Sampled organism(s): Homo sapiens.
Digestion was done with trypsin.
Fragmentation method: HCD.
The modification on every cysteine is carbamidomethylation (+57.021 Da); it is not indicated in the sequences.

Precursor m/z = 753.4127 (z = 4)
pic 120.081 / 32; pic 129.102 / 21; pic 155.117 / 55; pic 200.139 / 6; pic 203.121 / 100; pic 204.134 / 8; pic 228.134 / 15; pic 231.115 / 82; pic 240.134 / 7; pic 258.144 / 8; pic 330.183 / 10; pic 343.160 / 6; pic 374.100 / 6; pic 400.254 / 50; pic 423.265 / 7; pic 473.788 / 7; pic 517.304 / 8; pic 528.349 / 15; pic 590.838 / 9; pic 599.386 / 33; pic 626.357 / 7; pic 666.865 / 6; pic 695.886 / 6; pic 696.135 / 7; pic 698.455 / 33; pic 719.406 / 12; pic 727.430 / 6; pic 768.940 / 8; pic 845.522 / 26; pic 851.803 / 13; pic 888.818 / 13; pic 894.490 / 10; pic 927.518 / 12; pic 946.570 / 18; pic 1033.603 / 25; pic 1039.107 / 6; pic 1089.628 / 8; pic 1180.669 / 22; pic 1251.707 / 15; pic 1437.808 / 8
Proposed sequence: VMVQDM(+15.99)LTGIEKLVSVAFSTFVAKPVGK
Conf.: confident
PTMs: oxidation on M6; Chemical formula: C137H228N32O39S2; Calculated monoisotopic mass: 3009.6283 Da; Matched intensity: 89%; Neutral mass: 3009.622 Da
Annotated peaks: 203.121 is a(2) | 231.115 is b(2) | 400.254 is y(4) | 599.386 is y(6) | 698.455 is y(7) | 120.081 is imm F | 845.522 is y(8) | 1033.603 is y(10) | 1180.669 is y(11) | 129.102 is y(1)-H2O | 946.570 is y(9) | 528.349 is y(5) | 1251.707 is y(12) | 228.134 is internal VQ | 851.803 is y(24)(3+) | 927.518 is y(26)(3+) | 719.406 is y(14)(2+) | 894.490 is y(25)(3+) | 330.183 is b(3) | 590.838 is y(11)(2+) | 204.134 is y(2) | 258.144 is internal EK | 1437.808 is y(14) | 1089.628 is y(21)(2+) | 517.304 is y(10)(2+) | 768.940 is y(15)(2+) | 626.357 is y(12)(2+) | 423.265 is y(8)(2+) | 240.134 is internal EK-H2O | 473.788 is y(9)(2+) | 696.135 is y(26)(4+) isotope | 200.139 is internal AK | 1039.107 is y(20)(2+) | 695.886 is y(26)(4+) | 343.160 is internal VQD